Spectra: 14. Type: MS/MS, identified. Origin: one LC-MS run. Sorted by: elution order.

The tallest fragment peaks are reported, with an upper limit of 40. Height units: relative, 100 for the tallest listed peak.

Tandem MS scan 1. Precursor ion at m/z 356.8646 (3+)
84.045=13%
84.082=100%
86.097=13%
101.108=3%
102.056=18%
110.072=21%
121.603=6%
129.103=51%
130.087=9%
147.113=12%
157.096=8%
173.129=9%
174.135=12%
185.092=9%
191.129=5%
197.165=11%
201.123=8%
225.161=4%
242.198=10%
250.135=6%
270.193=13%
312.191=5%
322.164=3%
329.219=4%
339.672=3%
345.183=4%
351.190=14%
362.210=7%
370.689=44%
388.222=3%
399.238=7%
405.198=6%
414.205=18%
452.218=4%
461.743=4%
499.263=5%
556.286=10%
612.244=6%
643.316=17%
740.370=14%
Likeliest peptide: KLSPSGHNTK
Reliability: 99%
Not ruled out: none found
Peak identities: imm(K-NH3) at 84.082, imm(L/I) at 86.097, a1 at 101.108, imm(H) at 110.072, y1-H2O at 129.103, y1-NH3 at 130.087, y1 at 147.113, int SP-CO at 157.096, int LS-CO at 173.129, int SP at 185.092, int LS at 201.123, b2-NH3 at 225.161, y4++ at 250.135, b3-NH3 at 312.191, y6++ at 322.164, b3 at 329.219, prec-NH3+++ at 351.190, y7++ at 370.689, y8-H2O++ at 405.198, y8++ at 414.205, b9++ at 461.743, y4 at 499.263, y5 at 556.286, y6 at 643.316, y7 at 740.370

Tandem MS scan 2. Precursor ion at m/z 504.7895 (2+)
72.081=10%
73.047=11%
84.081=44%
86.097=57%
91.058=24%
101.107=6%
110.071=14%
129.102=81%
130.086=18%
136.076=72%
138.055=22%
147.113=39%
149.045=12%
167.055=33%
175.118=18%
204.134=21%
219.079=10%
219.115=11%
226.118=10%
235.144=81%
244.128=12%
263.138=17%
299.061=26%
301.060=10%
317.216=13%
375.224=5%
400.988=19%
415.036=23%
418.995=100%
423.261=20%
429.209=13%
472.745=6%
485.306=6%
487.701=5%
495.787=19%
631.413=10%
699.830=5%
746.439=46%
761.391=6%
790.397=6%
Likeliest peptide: YVDKKLDK
Reliability: 99%
Not ruled out: none found
Peak identities: imm(V) at 72.081, imm(K-NH3) at 84.081, imm(L/I) at 86.097, imm(K) at 101.107, y1-H2O at 129.102, y1-NH3 at 130.086, imm(Y) at 136.076, y1 at 147.113, a2 at 235.144, y2-H2O at 244.128, b2 at 263.138, y3 at 375.224, y7++ at 423.261, y4-H2O at 485.306, prec-H2O++ at 495.787, y5 at 631.413, y6 at 746.439

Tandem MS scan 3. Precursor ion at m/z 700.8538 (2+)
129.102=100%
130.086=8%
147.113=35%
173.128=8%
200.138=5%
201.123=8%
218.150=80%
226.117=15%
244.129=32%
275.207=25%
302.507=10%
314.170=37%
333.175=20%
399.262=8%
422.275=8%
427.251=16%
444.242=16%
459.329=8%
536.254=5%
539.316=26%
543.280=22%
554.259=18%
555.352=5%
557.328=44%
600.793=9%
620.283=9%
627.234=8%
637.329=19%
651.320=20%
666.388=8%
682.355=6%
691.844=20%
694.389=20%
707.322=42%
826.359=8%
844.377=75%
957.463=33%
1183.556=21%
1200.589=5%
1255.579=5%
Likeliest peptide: VTDKIHSTADDAK
Reliability: 99%
Not ruled out: none found
Peak identities: y1-H2O at 129.102, y1-NH3 at 130.086, y1 at 147.113, a2 at 173.128, y2-H2O at 200.138, b2 at 201.123, y2 at 218.150, int DK at 244.129, y3 at 333.175, b4 at 444.242, b5-H2O at 539.316, y10++ at 543.280, b5 at 557.328, y11++ at 600.793, y6 at 620.283, y12++ at 651.320, a6 at 666.388, prec-H2O++ at 691.844, b6 at 694.389, y7 at 707.322, y8-H2O at 826.359, y8 at 844.377, y9 at 957.463, b11 at 1183.556, y11 at 1200.589

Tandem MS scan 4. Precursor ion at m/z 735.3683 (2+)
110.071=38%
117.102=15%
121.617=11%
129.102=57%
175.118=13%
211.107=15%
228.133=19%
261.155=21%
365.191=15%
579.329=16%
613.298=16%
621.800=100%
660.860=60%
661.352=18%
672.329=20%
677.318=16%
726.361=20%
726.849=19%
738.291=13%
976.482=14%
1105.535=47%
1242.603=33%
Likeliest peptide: VQHEEDLTKENK
Reliability: 90%
Not ruled out: none found
Peak identities: imm(H) at 110.071, y1-H2O at 129.102, b2-NH3 at 211.107, b2 at 228.133, y2 at 261.155, b3 at 365.191, y10++ at 621.800, y11-NH3++ at 677.318, prec-H2O++ at 726.361, prec-NH3++ at 726.849, b6 at 738.291, y8 at 976.482, y9 at 1105.535, y10 at 1242.603

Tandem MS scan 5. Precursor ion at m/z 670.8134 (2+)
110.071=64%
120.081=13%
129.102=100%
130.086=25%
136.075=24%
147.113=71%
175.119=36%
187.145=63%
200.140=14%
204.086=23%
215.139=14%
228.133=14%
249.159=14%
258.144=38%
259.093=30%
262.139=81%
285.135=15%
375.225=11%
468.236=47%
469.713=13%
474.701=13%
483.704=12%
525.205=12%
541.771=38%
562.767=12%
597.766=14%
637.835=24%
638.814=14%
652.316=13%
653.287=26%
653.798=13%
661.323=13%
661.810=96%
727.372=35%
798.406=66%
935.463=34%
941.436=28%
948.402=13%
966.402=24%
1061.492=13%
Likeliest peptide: EEFHATNHIDK
Reliability: 99%
Not ruled out: none found
Peak identities: imm(H) at 110.071, imm(F) at 120.081, y1-H2O at 129.102, y1-NH3 at 130.086, y1 at 147.113, b2 at 259.093, y2 at 262.139, int FH at 285.135, y3 at 375.225, y8++ at 468.236, b8-H2O++ at 474.701, b8++ at 483.704, b4-H2O at 525.205, y9++ at 541.771, b10++ at 597.766, prec-H2O++ at 661.810, y6 at 727.372, y7 at 798.406, y8 at 935.463, b8-H2O at 948.402, b8 at 966.402, b9-H2O at 1061.492

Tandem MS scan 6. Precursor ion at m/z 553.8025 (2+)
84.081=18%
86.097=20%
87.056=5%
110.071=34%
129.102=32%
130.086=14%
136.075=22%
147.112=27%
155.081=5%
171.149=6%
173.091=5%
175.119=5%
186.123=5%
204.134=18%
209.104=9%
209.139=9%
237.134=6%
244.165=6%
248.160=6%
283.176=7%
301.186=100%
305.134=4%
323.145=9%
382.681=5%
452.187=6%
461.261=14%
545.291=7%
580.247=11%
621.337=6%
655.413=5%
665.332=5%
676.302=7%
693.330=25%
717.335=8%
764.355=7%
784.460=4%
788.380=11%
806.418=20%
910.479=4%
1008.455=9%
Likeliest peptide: ANHEGALIPGK
Reliability: 99%
Not ruled out: none found
Peak identities: imm(K-NH3) at 84.081, imm(L/I) at 86.097, imm(N) at 87.056, imm(H) at 110.071, y1-H2O at 129.102, y1-NH3 at 130.086, y1 at 147.112, int PG at 155.081, y2-H2O at 186.123, y2 at 204.134, y3-H2O at 283.176, y3 at 301.186, b3-H2O at 305.134, b3 at 323.145, b4 at 452.187, y9++ at 461.261, prec-NH3++ at 545.291, b6 at 580.247, y7 at 655.413, a7 at 665.332, b7-NH3 at 676.302, b7 at 693.330, y8 at 784.460, b8 at 806.418

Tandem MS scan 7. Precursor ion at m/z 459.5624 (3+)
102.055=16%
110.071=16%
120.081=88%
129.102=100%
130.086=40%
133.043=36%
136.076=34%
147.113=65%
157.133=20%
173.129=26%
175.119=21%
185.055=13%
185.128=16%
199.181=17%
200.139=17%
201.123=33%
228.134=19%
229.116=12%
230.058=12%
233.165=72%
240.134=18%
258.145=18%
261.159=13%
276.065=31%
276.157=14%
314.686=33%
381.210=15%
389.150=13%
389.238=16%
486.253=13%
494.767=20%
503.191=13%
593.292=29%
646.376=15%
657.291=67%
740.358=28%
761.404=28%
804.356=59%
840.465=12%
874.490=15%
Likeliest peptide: C(cam)DLNLDEKIEK
Reliability: 99%
Not ruled out: none found
Peak identities: imm(E) at 102.055, y1-H2O at 129.102, y1-NH3 at 130.086, a1 at 133.043, y1 at 147.113, y2-H2O at 258.145, b2 at 276.065, y2 at 276.157, y5-H2O++ at 314.686, y6++ at 381.210, b3 at 389.150, y3 at 389.238, y8-NH3++ at 486.253, y8++ at 494.767, b4 at 503.191, y5 at 646.376, y6 at 761.404, y7 at 874.490

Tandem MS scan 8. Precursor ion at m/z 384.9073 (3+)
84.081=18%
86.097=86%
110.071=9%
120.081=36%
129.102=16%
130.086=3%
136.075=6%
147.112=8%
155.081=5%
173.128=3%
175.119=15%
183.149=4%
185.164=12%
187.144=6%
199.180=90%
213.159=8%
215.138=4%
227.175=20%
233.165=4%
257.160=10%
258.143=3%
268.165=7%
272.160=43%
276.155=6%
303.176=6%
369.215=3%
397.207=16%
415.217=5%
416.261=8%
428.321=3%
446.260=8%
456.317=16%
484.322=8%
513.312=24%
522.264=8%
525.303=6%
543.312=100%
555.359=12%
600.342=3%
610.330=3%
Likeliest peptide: KITLPSPIQR
Reliability: 99%
Not ruled out: none found
Peak identities: imm(K-NH3) at 84.081, imm(L/I) at 86.097, y1 at 175.119, y4++ at 257.160, y2 at 303.176, y3 at 416.261, a4 at 428.321, b4 at 456.317, y4 at 513.312, y5 at 600.342

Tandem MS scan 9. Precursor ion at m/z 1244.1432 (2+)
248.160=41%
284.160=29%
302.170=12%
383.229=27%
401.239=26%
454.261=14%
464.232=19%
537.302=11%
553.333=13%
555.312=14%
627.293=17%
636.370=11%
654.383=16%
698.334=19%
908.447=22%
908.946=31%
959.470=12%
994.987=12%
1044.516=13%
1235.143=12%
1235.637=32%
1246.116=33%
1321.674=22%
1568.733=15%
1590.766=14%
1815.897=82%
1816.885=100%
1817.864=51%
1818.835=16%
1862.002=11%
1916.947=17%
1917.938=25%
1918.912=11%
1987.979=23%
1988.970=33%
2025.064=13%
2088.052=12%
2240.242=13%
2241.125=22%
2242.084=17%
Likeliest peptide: VTTVVATPGAGPDRPQEIAYTDTK
Reliability: 90%
Not ruled out: none found
Peak identities: y2 at 248.160, b3-H2O at 284.160, b3 at 302.170, b4-H2O at 383.229, b4 at 401.239, y4 at 464.232, b6-H2O at 553.333, y5 at 627.293, b7-H2O at 654.383, y6 at 698.334, y17++ at 908.447, y17++ isotope at 908.946, prec-H2O++ at 1235.143, prec-NH3++ at 1235.637, y11 at 1321.674, y14 at 1590.766, y17 at 1815.897, y17 isotope at 1816.885, y18 at 1916.947, y18 isotope at 1917.938, y19 at 1987.979, y19 isotope at 1988.970

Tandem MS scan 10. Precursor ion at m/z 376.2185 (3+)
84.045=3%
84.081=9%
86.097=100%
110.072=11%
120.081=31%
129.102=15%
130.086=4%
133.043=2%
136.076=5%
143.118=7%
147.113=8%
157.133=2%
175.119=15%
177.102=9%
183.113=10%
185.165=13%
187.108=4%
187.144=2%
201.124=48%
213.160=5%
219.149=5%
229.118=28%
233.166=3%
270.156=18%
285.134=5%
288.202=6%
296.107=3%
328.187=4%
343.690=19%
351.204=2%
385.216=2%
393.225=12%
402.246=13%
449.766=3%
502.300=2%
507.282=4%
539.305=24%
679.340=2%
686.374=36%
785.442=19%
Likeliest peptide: LDIVFHNIR
Reliability: 99%
Not ruled out: none found
Peak identities: imm(L/I) at 86.097, imm(H) at 110.072, imm(F) at 120.081, y1 at 175.119, int IV-CO at 185.165, a2 at 201.124, int IV at 213.160, b2 at 229.118, y4++ at 270.156, int FH at 285.134, y2 at 288.202, int DIV at 328.187, y5++ at 343.690, y3-NH3 at 385.216, y6++ at 393.225, y3 at 402.246, y7++ at 449.766, y8++ at 507.282, y4 at 539.305, y5 at 686.374, y6 at 785.442

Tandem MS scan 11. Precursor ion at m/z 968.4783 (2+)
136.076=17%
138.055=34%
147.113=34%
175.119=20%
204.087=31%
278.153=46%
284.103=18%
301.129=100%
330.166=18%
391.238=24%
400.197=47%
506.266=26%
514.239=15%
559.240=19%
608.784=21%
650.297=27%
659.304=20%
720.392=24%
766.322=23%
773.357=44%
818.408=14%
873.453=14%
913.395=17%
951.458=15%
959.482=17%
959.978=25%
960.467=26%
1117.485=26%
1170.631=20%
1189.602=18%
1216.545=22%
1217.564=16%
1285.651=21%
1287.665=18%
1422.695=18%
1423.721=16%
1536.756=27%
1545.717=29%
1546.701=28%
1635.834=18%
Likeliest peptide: YHVNHDFGFVTLDIMK
Reliability: 99%
Not ruled out: none found
Peak identities: imm(Y) at 136.076, y1 at 147.113, y2 at 278.153, b2 at 301.129, int TLD at 330.166, y3 at 391.238, b3 at 400.197, y4 at 506.266, b4 at 514.239, b9++ at 559.240, b10++ at 608.784, b11-H2O++ at 650.297, b11++ at 659.304, y6 at 720.392, b6 at 766.322, b13++ at 773.357, y14++ at 818.408, b7 at 913.395, prec-H2O++ at 959.482, prec-NH3++ at 959.978, b9 at 1117.485, y10 at 1170.631, b10 at 1216.545, y11 at 1285.651, y12 at 1422.695, y13 at 1536.756, b13 at 1545.717, y14 at 1635.834

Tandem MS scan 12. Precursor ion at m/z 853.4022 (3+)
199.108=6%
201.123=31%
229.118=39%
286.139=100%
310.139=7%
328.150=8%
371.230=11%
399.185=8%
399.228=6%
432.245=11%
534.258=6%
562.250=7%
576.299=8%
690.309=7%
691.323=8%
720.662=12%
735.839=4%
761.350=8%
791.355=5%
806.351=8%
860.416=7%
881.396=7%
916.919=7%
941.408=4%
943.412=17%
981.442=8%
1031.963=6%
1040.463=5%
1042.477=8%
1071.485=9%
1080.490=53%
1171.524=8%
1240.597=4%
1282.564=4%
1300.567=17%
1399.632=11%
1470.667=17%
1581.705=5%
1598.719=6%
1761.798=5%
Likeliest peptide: DLGLPTEAYQAVEEVHDDGSPTSK
Reliability: 99%
Not ruled out: none found
Peak identities: int PT at 199.108, a2 at 201.123, b2 at 229.118, b3 at 286.139, int PTE-H2O at 310.139, int PTE at 328.150, a4 at 371.230, int PTEA at 399.185, b4 at 399.228, y4 at 432.245, int PTEAY at 562.250, y6 at 576.299, int PTEAYQ at 690.309, y7 at 691.323, y14++ at 735.839, y15-NH3++ at 791.355, y8 at 806.351, y16++ at 881.396, y17++ at 916.919, y9 at 943.412, y18++ at 981.442, y19++ at 1031.963, y10 at 1042.477, y20++ at 1080.490, y11 at 1171.524, y12-H2O at 1282.564, y12 at 1300.567, y13 at 1399.632, y14 at 1470.667, y15-NH3 at 1581.705, y15 at 1598.719, y16 at 1761.798

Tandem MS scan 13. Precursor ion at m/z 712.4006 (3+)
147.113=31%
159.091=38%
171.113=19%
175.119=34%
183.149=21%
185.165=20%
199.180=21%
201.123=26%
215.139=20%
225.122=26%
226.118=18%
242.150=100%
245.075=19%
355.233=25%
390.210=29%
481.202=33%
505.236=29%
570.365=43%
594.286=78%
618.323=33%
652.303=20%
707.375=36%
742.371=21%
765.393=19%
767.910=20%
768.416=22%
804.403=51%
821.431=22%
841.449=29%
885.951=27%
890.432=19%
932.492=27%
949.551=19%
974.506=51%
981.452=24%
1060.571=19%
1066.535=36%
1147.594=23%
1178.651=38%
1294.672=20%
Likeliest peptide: IQLVFENLTQLEHPNIVK
Reliability: 90%
Not ruled out: none found
Peak identities: y1 at 147.113, b2-NH3 at 225.122, b2 at 242.150, b3 at 355.233, y5 at 570.365, y13++ at 767.910, y13++ isotope at 768.416, y14++ at 841.449, y8 at 949.551, y9-NH3 at 1060.571, y10 at 1178.651

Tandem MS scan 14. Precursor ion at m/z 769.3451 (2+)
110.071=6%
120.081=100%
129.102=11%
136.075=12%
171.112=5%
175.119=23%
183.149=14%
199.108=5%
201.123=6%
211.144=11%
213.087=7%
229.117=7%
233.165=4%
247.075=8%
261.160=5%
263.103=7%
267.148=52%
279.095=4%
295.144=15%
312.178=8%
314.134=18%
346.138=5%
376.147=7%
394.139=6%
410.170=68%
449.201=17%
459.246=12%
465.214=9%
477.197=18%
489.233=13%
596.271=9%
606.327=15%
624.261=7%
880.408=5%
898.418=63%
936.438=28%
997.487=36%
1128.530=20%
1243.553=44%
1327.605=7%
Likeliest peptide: FFDMVEYFFHR
Reliability: 90%
Not ruled out: none found
Peak identities: imm(H) at 110.071, imm(F) at 120.081, imm(Y) at 136.075, y1 at 175.119, int VE-CO at 201.123, int VE at 229.117, int DM at 247.075, int FD at 263.103, a2 at 267.148, b2 at 295.144, y2 at 312.178, int FDM at 394.139, b3 at 410.170, y3 at 459.246, y6-H2O at 880.408, y6 at 898.418, y7 at 997.487, y8 at 1128.530, y9 at 1243.553

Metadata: The material is from Nasonia vitripennis. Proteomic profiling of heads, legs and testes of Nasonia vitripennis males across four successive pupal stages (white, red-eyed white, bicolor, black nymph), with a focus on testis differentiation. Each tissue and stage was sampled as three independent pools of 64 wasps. Peptides were generated by digestion with trypsin. Spectra were acquired on Q Exactive HF.